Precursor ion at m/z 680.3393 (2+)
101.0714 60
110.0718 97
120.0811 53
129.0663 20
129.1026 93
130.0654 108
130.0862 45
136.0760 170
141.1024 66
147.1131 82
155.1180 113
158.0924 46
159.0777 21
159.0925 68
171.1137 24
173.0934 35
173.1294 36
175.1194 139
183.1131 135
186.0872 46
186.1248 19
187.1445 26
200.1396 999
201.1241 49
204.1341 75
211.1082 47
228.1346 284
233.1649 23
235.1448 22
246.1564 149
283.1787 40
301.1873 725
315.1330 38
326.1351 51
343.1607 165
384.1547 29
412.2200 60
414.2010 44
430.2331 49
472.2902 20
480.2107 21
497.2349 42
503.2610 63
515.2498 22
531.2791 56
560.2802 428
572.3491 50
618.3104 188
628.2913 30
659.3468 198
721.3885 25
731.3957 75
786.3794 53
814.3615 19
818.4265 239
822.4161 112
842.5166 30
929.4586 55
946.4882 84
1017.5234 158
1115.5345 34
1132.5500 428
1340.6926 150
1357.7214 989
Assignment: NIDAQSLSTEPGK
Certainty: firm
Also possible: n/a
Mods: none | Elemental formula: C56H94N16O23 | Theoretical neutral mass: 1358.6678 Da | Error: -2.7 ppm | Share of listed intensity explained: 55% | Backbone bonds with an ion: 11 of 12 | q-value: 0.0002 | From protein: Uncharacterized protein (Tb09.211.1290, Q38E26) | Taxon: Trypanosoma brucei | Measured neutral mass: 1358.664 Da
Peak labels:
101.0714 60 "imm. Q"
110.0718 97 "unassigned"
120.0811 53 "unassigned"
129.0663 20 "unassigned"
129.1026 93 "y1-H2O"
130.0654 108 "unassigned"
130.0862 45 "y1-NH3"
136.0760 170 "unassigned"
141.1024 66 "unassigned"
147.1131 82 "y1"
155.1180 113 "unassigned"
158.0924 46 "unassigned"
159.0777 21 "unassigned"
159.0925 68 "unassigned"
171.1137 24 "unassigned"
173.0934 35 "unassigned"
173.1294 36 "internal-SL-CO"
175.1194 139 "unassigned"
183.1131 135 "internal-SL-H2O"
186.0872 46 "unassigned"
186.1248 19 "y2-H2O"
187.1445 26 "unassigned"
200.1396 999 "a2"
201.1241 49 "internal-SL"
204.1341 75 "y2"
211.1082 47 "b2-NH3"
228.1346 284 "b2"
233.1649 23 "unassigned"
235.1448 22 "unassigned"
246.1564 149 "unassigned"
283.1787 40 "y3-H2O"
301.1873 725 "y3"
315.1330 38 "internal-DAQ"
326.1351 51 "b3-NH3"
343.1607 165 "b3"
384.1547 29 "unassigned"
412.2200 60 "y4-H2O"
414.2010 44 "b4"
430.2331 49 "y4"
472.2902 20 "unassigned"
480.2107 21 "unassigned"
497.2349 42 "unassigned"
503.2610 63 "unassigned"
515.2498 22 "unassigned"
531.2791 56 "y5"
560.2802 428 "unassigned"
572.3491 50 "unassigned"
618.3104 188 "y6"
628.2913 30 "unassigned"
659.3468 198 "unassigned"
721.3885 25 "unassigned"
731.3957 75 "y7"
786.3794 53 "unassigned"
814.3615 19 "unassigned"
818.4265 239 "y8"
822.4161 112 "unassigned"
842.5166 30 "unassigned"
929.4586 55 "y9-NH3"
946.4882 84 "y9"
1017.5234 158 "y10"
1115.5345 34 "unassigned"
1132.5500 428 "y11"
1340.6926 150 "unassigned"
1357.7214 989 "unassigned"

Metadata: Material from Trypanosoma brucei was analysed. Recorded for this sample: material: cells; time: bloodstream form. Digestion enzyme: trypsin. Instrument of acquisition: Q Exactive. Processing: isotope clusters collapsed and converted to charge 1; other peaks left as measured.